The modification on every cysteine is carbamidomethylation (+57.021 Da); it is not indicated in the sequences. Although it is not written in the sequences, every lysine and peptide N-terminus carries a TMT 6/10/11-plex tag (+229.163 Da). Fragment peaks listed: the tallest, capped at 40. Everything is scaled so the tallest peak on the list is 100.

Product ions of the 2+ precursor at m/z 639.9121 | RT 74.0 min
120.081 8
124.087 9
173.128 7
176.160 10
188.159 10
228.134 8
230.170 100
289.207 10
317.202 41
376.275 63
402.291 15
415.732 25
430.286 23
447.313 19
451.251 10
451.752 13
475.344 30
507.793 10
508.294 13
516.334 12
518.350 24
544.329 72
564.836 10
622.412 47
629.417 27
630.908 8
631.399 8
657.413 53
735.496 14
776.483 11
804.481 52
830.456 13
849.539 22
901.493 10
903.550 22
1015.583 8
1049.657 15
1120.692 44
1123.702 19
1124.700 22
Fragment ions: 230.170 (intact tag) | 544.329 (b3) | 376.275 (y1) | 657.413 (b4) | 804.481 (b5) | 622.412 (y3) | 317.202 (b1) | 475.344 (y2) | 629.417 (a4) | 430.286 (b2) | 849.539 (y5) | 903.550 (b6) | 402.291 (a2) | 735.496 (y4) | 516.334 (a3) | 776.483 (a5) | 289.207 (a1) | 630.908 (parent-H2O^2) | 631.399 (parent-NH3^2) | 228.134 (internal LN) | 120.081 (immonium F)
Leading candidate: SLNIFVK
How sure: 99%
Not ruled out: -
Molecular formula: C55[13C]8H105N11[15N]2O14; Monoisotopic mass: 1277.8113 Da; Share of listed intensity explained: 69%; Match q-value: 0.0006; Protein: Protein gustavus (gus, A1Z6E0); Location: 64-70; Protein's organism: Drosophila melanogaster; Neutral mass: 1277.810 Da; Residues the ladder does not order: none

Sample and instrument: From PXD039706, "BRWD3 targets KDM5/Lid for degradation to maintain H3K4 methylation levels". Derived from Drosophila melanogaster. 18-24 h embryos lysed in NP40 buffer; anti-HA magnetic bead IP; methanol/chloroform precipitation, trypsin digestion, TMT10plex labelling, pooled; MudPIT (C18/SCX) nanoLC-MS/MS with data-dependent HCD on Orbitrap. The sample: material: embryos; time: 18-24 h after egg laying; extract: anti-HA immunoprecipitation; mixed conditions: BRWD3-HA IP and Oregon-R control IP, 3 replicates each. The protease used was trypsin. The instrument in this experiment was Orbitrap Fusion; ions were fragmented by HCD.